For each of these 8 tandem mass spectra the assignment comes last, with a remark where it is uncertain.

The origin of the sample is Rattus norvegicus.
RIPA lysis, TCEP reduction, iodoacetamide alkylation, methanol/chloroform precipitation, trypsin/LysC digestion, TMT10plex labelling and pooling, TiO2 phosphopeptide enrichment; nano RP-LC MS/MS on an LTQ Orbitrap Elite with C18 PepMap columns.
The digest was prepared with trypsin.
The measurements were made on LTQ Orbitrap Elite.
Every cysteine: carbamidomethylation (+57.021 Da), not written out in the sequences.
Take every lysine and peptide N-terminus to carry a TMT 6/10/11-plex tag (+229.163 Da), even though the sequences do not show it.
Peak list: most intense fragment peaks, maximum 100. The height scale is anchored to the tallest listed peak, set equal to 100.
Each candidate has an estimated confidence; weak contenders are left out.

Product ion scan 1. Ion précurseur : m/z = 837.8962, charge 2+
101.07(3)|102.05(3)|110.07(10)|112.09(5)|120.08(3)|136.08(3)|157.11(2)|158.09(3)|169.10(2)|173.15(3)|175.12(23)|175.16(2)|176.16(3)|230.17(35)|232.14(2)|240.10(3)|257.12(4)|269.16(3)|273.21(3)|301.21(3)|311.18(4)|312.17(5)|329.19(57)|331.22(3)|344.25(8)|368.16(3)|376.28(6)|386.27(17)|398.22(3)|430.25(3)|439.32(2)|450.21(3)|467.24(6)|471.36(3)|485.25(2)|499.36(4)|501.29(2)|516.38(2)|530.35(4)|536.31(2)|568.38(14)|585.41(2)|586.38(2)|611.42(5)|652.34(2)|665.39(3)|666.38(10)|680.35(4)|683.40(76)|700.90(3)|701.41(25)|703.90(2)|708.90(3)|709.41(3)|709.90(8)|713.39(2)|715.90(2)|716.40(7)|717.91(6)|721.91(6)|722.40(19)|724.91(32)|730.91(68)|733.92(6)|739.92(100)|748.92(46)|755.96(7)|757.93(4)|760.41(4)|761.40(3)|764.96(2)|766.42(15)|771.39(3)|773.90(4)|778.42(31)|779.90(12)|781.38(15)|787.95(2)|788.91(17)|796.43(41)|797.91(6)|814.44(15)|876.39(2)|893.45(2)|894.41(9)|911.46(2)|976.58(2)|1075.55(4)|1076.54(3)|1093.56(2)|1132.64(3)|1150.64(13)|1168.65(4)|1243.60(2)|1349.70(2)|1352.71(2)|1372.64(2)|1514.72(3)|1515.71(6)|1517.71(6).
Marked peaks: y1+ +R at 175.12; y2+ +G at 232.14; y3+ +P at 329.19; y8+ at 894.41; b1+ +R at 386.27; b2+ +I at 499.36; b4+ +S[Phospho]D at 781.38; y1-H2O+ at 157.11; y1-NH3+ at 158.09; y3-H2O+ at 311.18; y3-NH3+ at 312.17; y4-H3PO4+ at 398.22; y5-H3PO4+ at 485.25; y8-H3PO4+ at 796.43; y8-H2O+ at 876.39; y9-H3PO4+ at 911.46; b3-H3PO4+ at 568.38; b4-H3PO4+ at 683.40; b7-NH3+ at 1075.55; a2+ at 471.36; precursor-H3PO4++ at 788.91; imm. R-NH3 at 112.09; whole tag at 230.17
Best hit: RIS[Phospho]DPLTSS[Phospho]PGR (confidence 0.95)
Explained intensity: 36%

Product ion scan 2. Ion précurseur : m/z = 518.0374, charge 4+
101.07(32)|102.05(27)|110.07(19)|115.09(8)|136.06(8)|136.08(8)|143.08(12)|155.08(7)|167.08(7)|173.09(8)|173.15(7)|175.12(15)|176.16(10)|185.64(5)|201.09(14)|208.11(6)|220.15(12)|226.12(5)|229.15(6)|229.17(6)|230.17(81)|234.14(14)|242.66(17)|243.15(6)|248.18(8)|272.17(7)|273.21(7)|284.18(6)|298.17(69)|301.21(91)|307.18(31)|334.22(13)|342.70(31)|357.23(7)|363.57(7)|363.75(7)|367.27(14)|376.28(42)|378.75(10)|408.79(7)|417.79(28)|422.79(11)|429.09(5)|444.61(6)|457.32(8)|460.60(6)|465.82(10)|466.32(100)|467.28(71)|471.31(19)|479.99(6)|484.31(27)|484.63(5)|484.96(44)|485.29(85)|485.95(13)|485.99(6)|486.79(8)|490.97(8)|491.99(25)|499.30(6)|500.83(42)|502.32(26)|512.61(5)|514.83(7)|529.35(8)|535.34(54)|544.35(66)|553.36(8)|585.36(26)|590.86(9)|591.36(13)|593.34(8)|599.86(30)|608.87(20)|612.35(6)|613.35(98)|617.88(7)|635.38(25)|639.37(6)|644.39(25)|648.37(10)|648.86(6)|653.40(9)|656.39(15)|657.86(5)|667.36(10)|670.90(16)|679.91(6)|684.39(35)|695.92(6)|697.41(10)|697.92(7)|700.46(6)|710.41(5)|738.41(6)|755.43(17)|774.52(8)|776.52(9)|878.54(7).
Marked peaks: y1+ +K at 376.28; y2++ +K at 367.27; y3++ +T at 417.79; y4++ +P at 466.32; y6++ +SS[Phospho] at 593.34; y7++ +E at 657.86; b1+ +A at 301.21; b3+ +PS at 485.29; b4+ +Q at 613.35; b5+ +A at 684.39; b6+ +A at 755.43; y3-H2O++ at 408.79; y4-H2O++ at 457.32; y5-H3PO4++ at 500.83; y6-H3PO4++ at 544.35; y7-H3PO4++ at 608.87; y8-H3PO4++ at 644.39; y9-H3PO4++ at 679.91; b3-H2O+ at 467.28; b5-NH3+ at 667.36; a1+ at 273.21; a4+ at 585.36; a5+ at 656.39; int AA-CO at 115.09; int AA at 143.08; int AE-CO at 173.09; int AE at 201.09; imm. Q at 101.07; imm. E at 102.05; whole tag at 230.17
Best hit: APSQAAESS[Phospho]PTKK (confidence 0.95)
Explained intensity: 54% | Taxon: Rattus norvegicus

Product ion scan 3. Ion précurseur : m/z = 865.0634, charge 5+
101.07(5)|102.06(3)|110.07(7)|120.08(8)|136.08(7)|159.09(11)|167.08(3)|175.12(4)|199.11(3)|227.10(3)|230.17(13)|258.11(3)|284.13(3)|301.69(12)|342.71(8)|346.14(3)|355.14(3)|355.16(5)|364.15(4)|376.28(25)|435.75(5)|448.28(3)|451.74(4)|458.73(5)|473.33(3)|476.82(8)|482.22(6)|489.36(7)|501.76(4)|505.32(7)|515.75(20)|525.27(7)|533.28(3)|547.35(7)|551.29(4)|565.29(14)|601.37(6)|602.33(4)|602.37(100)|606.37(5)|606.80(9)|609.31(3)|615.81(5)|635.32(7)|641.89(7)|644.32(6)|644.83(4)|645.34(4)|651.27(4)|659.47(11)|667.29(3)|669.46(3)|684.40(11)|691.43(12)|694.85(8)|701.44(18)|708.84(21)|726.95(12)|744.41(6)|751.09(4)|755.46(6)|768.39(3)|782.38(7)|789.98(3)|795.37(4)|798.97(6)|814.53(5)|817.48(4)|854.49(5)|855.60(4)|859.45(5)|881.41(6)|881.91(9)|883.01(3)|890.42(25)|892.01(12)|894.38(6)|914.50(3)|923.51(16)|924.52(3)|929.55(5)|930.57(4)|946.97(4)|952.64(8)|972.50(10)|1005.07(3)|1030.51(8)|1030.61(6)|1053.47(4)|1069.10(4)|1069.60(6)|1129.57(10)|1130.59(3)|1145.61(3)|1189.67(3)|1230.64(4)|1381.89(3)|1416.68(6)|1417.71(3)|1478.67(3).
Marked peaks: y1+ +K at 376.28; y2+ +I at 489.36; y4+ +GL at 659.47; y7+ +PPV at 952.64; y7++ at 476.82; y16++ at 972.50; b4+ at 930.57; b7++ +PLA at 606.37; b8++ +A at 641.89; b9++ +V at 691.43; b10++ +A at 726.95; b11++ +G at 755.46; b12++ +S at 798.97; b14++ +EG at 892.01; y16-H3PO4++ at 923.51; b13-H2O++ at 854.49; int EGP at 284.13; int PPC at 355.14; int PEQ at 355.16; int PPCPSQ at 667.29; imm. Q at 101.07; imm. E at 102.06; whole tag at 230.17
Best hit: EDKVPLAAVAGSEGPEQLQPPCPSQTGS[Phospho]PPVGLIK (confidence 0.65); alternatively EDKVPLAAVAGSEGPEQLQPPCPS[Phospho]QTGSPPVGLIK (confidence 0.15); alternatively EDKVPLAAVAGSEGPEQLQPPCPSQT[Phospho]GSPPVGLIK (confidence 0.10)
Too few site-determining ions to place the modification firmly.

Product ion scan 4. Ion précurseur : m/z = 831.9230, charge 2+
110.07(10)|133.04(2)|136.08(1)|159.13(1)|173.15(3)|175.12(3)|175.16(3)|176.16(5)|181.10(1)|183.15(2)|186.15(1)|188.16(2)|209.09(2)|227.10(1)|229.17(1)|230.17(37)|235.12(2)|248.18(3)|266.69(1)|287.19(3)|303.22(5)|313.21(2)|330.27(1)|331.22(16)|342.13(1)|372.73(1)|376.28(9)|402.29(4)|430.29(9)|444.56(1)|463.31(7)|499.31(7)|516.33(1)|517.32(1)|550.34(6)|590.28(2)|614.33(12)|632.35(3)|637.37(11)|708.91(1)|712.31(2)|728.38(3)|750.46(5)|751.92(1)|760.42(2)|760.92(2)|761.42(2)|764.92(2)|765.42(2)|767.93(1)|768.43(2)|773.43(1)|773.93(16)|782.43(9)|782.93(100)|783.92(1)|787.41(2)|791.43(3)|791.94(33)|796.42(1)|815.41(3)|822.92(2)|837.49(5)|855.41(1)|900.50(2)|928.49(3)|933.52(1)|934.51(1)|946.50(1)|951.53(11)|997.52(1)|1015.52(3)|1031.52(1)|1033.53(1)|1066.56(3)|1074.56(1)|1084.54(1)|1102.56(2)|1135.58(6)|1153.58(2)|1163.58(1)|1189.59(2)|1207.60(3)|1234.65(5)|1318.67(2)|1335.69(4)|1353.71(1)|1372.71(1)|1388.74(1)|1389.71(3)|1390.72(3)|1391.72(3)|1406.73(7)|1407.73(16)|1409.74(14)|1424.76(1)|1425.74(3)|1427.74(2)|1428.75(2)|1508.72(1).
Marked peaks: y1+ +K at 376.28; y2+ +S at 463.31; y3+ +S at 550.34; y4+ +S at 637.37; y5+ +L at 750.46; y6+ +S at 837.49; y7+ +N at 951.53; y8+ +D at 1066.56; b1+ +T at 331.22; b2+ +V at 430.29; b4+ +S[Phospho]D at 712.31; y7-H2O+ at 933.52; y7-NH3+ at 934.51; y9-H3PO4+ at 1135.58; y10-H3PO4+ at 1234.65; b3-H3PO4+ at 499.31; b4-H3PO4+ at 614.33; b5-H3PO4+ at 728.38; b6-H3PO4+ at 815.41; b7-H3PO4+ at 928.49; b8-H3PO4+ at 1015.52; b9-H3PO4+ at 1102.56; b10-H3PO4+ at 1189.59; a1+ at 303.22; a2+ at 402.29; precursor-H3PO4++ at 782.93; precursor-H2O++ at 822.92; whole tag at 230.17
Best hit: TVS[Phospho]DNSLSSSK (confidence 0.99)
Explained intensity: 55% | Taxon: Rattus norvegicus

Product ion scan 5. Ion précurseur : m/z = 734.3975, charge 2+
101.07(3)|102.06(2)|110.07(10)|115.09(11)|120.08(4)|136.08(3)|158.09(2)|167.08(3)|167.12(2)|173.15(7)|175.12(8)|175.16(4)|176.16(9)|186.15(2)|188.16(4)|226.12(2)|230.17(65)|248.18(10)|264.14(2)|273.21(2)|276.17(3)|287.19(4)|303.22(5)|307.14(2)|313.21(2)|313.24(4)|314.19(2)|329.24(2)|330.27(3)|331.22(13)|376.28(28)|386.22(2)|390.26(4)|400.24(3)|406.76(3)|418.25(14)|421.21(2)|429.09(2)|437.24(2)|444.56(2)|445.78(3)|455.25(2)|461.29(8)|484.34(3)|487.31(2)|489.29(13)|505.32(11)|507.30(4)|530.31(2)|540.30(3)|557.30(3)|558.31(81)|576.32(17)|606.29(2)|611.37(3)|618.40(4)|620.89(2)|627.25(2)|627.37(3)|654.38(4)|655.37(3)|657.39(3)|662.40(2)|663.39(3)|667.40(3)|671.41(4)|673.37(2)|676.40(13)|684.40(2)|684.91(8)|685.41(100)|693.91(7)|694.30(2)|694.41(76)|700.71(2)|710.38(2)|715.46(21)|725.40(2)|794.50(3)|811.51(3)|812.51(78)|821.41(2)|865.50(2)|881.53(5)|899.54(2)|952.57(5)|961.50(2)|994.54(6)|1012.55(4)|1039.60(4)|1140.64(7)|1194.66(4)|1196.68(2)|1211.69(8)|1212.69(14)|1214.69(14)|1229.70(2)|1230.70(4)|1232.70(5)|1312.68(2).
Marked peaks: y1+ +K at 376.28; y2+ +E at 505.32; y3+ +L at 618.40; y4+ +P at 715.46; y5+ +P at 812.51; y5++ at 406.76; b1+ +T at 331.22; b2+ +S at 418.25; b3+ +A at 489.29; y2-H2O+ at 487.31; y5-H2O+ at 794.50; y6-H3PO4+ at 881.53; y6-H2O+ at 961.50; y7-H3PO4+ at 952.57; y8-H3PO4+ at 1039.60; b2-H2O+ at 400.24; b4-H3PO4+ at 558.31; b7-H3PO4+ at 865.50; b8-H3PO4+ at 994.54; a1+ at 303.22; a2+ at 390.26; a3+ at 461.29; precursor-H3PO4++ at 685.41; precursor-H2O++ at 725.40; int PPLE at 437.24; imm. E at 102.06; whole tag at 230.17
Best hit: TSAS[Phospho]PPLEK (confidence 0.99)
Explained intensity: 56%

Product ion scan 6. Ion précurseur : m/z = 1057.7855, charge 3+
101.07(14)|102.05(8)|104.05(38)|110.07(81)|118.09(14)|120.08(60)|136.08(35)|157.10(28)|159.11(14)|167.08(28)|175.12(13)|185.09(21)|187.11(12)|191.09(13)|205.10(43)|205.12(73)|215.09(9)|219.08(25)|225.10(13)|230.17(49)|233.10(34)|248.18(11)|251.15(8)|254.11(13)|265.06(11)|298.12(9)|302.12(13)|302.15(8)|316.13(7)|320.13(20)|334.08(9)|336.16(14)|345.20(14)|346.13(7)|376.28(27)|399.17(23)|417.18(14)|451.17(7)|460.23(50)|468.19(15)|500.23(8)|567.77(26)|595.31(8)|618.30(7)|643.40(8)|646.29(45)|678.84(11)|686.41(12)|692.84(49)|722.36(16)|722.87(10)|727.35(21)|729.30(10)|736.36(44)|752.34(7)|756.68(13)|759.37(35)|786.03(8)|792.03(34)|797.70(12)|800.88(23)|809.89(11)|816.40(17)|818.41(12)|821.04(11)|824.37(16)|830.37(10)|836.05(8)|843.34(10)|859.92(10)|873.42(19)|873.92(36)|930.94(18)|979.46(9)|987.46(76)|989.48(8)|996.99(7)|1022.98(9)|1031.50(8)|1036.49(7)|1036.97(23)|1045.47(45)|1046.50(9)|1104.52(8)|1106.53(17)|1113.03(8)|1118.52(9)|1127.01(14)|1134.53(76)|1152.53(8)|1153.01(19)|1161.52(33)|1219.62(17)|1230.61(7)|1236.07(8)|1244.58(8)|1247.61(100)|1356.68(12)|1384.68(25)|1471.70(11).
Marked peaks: y1+ +V at 118.09; y2+ +S at 205.12; y3+ +M at 336.16; y7+ at 752.34; b1+ +D at 345.20; b2+ +D at 460.23; b4+ +GE at 646.29; b5+ +L at 759.37; b6+ +G at 816.40; b7+ +G at 873.42; b8+ +N at 987.46; b9+ +F at 1134.53; b10+ +L at 1247.61; b11+ +H at 1384.68; b11++ at 692.84; b12+ +S at 1471.70; b12++ at 736.36; b13++ +F at 809.89; b14++ +Q at 873.92; b15++ +N at 930.94; b17++ +DN at 1045.47; b18++ +Y at 1127.01; y2-H2O+ at 187.11; b12-H2O++ at 727.35; b13-H2O++ at 800.88; b17-NH3++ at 1036.97; b19-H3PO4++ at 1161.52; a4+ at 618.30; a9+ at 1106.53; a10+ at 1219.62; a11+ at 1356.68; int PS-CO at 157.10; int PS-H2O at 167.08; int PS at 185.09; int SM-CO at 191.09; int MT-CO at 205.10; int MT-H2O at 215.09; int SM at 219.08; int HS at 225.10; int MT at 233.10; int LH at 251.15; int S[Phospho]P at 265.06; int PSM-H2O at 298.12; int SMT-H2O at 302.12; int PSM at 316.13; int SMT at 320.13; int PSMT at 417.18; int SMTM at 451.17; int HSFQ at 500.23; imm. Q at 101.07; imm. E at 102.05; imm. M at 104.05; imm. H at 110.07; imm. F at 120.08; imm. Y at 136.08; whole tag at 230.17
Best hit: DDGELGGNFLHSFQNDNYS[Phospho]PSMTMSV (confidence 0.95)
Explained intensity: 75% | Taxon: Rattus norvegicus

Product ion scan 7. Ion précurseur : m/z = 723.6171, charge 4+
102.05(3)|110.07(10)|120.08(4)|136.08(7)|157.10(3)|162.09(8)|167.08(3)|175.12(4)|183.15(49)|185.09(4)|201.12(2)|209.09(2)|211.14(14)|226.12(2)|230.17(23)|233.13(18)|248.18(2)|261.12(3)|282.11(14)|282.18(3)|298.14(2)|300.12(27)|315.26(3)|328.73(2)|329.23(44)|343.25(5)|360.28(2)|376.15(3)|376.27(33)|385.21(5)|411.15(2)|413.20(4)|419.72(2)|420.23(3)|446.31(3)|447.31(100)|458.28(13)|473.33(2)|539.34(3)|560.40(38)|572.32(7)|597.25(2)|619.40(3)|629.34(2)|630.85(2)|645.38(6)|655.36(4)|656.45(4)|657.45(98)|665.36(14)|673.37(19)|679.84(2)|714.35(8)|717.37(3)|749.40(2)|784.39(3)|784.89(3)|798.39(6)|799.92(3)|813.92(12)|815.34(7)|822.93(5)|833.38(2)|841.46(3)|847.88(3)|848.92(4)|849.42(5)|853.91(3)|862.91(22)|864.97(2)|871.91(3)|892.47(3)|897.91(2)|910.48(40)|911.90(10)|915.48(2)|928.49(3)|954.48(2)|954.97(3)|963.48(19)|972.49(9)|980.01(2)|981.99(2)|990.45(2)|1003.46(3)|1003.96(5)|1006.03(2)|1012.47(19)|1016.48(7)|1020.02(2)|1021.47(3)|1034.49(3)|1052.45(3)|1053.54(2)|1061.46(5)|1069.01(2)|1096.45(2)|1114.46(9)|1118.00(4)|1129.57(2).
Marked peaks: y1+ +K at 376.27; y2+ +A at 447.31; y3+ +I at 560.40; y4+ +P at 657.45; y4++ at 329.23; b1+ +L at 343.25; b2+ +D at 458.28; b3+ +N at 572.32; b4+ +T at 673.37; b6+ +PA at 841.46; b10++ at 679.84; b14++ at 911.90; b17++ +PSD at 1061.46; b18++ +I at 1118.00; b4-H2O+ at 655.36; b7-H3PO4+ at 910.48; b7-H2O+ at 990.45; b10-H3PO4++ at 630.85; b11-H3PO4++ at 714.35; b13-H3PO4++ at 798.39; b14-H3PO4++ at 862.91; b17-H3PO4++ at 1012.47; b17-H2O++ at 1052.45; b18-H3PO4++ at 1069.01; a1+ at 315.26; a4+ at 645.38; int PS-CO at 157.10; int PS-H2O at 167.08; int IP-CO at 183.15; int PS at 185.09; int IP at 211.14; int PSD-H2O at 282.11; int PIA at 282.18; int PAE at 298.14; int PSD at 300.12; int PSDI at 413.20; int PAEPSD at 597.25; imm. E at 102.05; whole tag at 230.17
Best hit: LDNTPAS[Phospho]PPRS[Phospho]PAEPSDIPIAK (confidence 0.99)
Explained intensity: 71% | Taxon: Rattus norvegicus

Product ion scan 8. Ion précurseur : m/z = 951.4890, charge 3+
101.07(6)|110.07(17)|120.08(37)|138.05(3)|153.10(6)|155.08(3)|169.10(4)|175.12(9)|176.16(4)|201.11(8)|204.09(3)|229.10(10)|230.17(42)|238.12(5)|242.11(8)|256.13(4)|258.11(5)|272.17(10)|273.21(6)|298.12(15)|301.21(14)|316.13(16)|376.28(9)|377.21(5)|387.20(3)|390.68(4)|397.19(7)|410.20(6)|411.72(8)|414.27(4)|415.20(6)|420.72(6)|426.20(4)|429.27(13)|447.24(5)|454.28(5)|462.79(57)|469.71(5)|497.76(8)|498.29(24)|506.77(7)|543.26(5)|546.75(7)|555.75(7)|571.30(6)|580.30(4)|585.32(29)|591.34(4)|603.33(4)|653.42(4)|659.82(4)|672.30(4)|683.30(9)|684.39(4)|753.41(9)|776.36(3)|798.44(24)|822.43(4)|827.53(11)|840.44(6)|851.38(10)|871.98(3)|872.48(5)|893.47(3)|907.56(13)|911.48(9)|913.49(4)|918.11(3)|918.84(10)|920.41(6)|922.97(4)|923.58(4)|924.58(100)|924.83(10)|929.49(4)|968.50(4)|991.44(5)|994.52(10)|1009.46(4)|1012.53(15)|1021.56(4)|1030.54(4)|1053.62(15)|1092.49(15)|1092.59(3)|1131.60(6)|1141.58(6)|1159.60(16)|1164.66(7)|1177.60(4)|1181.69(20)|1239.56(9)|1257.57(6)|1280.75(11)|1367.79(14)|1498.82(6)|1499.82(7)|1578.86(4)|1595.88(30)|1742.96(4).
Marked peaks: y1+ +R at 175.12; y2+ +P at 272.17; y5+ +PTK at 827.53; y5++ at 414.27; y6+ +P at 924.58; y6++ at 462.79; y7+ +E at 1053.62; y8+ +Q at 1181.69; y9+ +V at 1280.75; y10+ +S at 1367.79; y10++ at 684.39; y11+ +M at 1498.82; y12+ +P at 1595.88; y12++ at 798.44; y13++ +F at 871.98; b1+ +A at 301.21; b2+ +Q at 429.27; b4+ +S[Phospho]S at 683.30; b6+ +PA at 851.38; b8+ +SA at 1009.46; b10+ +TF at 1257.57; y6-NH3+ at 907.56; y6-NH3++ at 454.28; y8-NH3+ at 1164.66; y12-NH3+ at 1578.86; y14-H2O++ at 913.49; b3-H3PO4+ at 498.29; b4-H3PO4+ at 585.32; b6-H3PO4+ at 753.41; b7-H3PO4+ at 840.44; b7-H2O+ at 920.41; b8-H3PO4+ at 911.48; b8-H2O+ at 991.44; b9-H3PO4+ at 1012.53; b9-H2O+ at 1092.49; b10-H3PO4+ at 1159.60; b10-H2O+ at 1239.56; a1+ at 273.21; int PA at 169.10; int PM-CO at 201.11; int PM at 229.10; int SPA-H2O at 238.12; int SPA at 256.13; int QE at 258.11; int PMS-H2O at 298.12; int PMS at 316.13; int PMSV at 415.20; int PMSVQ at 543.26; int PPTK at 653.42; int PMSVQE at 672.30; imm. Q at 101.07; imm. F at 120.08; whole tag at 230.17; y13++ 13C at 872.48; y11+ 13C at 1499.82
Best hit: AQS[Phospho]SPASATFPMSVQEPPTKPR (confidence 0.55); alternatively AQSS[Phospho]PASATFPMSVQEPPTKPR (confidence 0.40)
Too few site-determining ions to place the modification firmly.
Taxon: Rattus norvegicus